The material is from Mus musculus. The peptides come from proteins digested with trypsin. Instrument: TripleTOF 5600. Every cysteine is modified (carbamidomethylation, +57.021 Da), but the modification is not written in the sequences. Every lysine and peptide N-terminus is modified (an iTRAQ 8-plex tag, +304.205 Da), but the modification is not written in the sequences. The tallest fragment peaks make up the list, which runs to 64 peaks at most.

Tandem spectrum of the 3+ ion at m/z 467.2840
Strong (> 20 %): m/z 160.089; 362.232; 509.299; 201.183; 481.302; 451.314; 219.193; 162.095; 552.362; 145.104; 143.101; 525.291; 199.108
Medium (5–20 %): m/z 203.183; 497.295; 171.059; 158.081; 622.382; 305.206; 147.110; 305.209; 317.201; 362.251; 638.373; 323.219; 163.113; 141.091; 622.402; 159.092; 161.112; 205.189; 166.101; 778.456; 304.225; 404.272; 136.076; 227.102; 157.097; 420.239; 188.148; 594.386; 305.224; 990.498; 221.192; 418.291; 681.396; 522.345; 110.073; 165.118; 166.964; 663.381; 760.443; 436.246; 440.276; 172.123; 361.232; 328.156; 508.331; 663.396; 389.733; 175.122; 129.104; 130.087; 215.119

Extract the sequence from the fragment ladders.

Neutral mass 1398.830 Da (precursor m/z 467.2840, 3+).

The y series goes from the C-terminus, and its starting value is water plus a proton (19.018):
y1 451.314: +432.296 = K(+304.21)
y2 552.362: +101.048 = T
y4 778.456: +226.094 = perhaps E + P (order unknown)
What remains between the final y ion and the whole peptide (MH+)? 621.38 = a gap, left open

With a proton (1.007) as the starting point, the b ladder from the N-terminus reads:
b1 362.232: +361.225 = G with the terminal +304.21
b2 509.299: +147.067 = F
b3 622.382: +113.083 = L/I

Putting the steps together: GFL(226.094 Da)TK. This is not a full sequence. I and L are not distinguished.

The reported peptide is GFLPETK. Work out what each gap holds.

226.094 = PE (calculated 226.095)
Whole peptide: calculated 1398.833 Da, measured 1398.830.

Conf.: high, 99%
Matched peaks:
- 451.31: y1
- 552.36: y2
- 778.46: y4
- 389.73: y4++
- 362.23: b1
- 509.30: b2
- 622.38: b3
- 663.40: y3-H2O
- 760.44: y4-H2O
- 481.30: a2
- 594.39: a3
- 305.21: cleaved tag